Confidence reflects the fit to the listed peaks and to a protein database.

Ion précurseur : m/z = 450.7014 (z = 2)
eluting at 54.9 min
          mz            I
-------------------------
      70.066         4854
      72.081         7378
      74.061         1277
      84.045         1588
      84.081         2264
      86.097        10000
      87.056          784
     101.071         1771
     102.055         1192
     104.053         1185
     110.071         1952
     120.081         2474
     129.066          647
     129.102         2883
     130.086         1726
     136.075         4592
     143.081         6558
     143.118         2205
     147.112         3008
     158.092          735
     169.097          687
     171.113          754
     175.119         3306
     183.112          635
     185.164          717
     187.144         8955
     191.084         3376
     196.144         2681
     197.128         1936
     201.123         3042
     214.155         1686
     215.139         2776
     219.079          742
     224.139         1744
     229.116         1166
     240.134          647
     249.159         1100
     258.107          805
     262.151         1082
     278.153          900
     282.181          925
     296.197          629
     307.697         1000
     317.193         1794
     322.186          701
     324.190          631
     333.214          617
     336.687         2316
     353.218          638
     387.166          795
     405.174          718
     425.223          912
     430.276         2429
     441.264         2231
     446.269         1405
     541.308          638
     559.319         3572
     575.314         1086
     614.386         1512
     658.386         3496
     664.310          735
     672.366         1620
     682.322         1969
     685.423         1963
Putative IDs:
* SMEQFMK (90%)
Modified residues: none
Elemental formula: C38H61N9O12S2
Precursor mass error: +0.2 ppm
Intensity explained: 20%
Bonds covered: 4 of 6
Annotation: 84.045 is imm(E-H2O) | 84.081 is imm(K-NH3) | 101.071 is imm(Q) | 102.055 is imm(E) | 104.053 is imm(M) | 120.081 is imm(F) | 129.102 is y1-H2O+ | 130.086 is y1-NH3+ | 147.112 is y1+ | 191.084 is a2+ | 219.079 is b2+ | 278.153 is y2+ | 425.223 is y3+ | 664.310 is y5-H2O+ | 682.322 is y5+
Probably co-isolated: QLVEIAAR [z=2] - 175.119 is y1+ | 317.193 is y3+ | 430.276 is y4+ | 559.319 is y5+ | 658.386 is y6+

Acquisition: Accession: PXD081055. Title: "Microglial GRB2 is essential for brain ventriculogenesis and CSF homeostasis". The material is from Mus musculus. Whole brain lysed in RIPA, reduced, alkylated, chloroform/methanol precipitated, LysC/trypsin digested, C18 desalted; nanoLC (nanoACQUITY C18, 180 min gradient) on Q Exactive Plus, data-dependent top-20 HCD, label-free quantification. Experimental condition: material: whole brain; genotype: wild type (Grb2 fl/fl control). Enzyme: trypsin. Spectra were recorded on Q Exactive Plus using HCD fragmentation.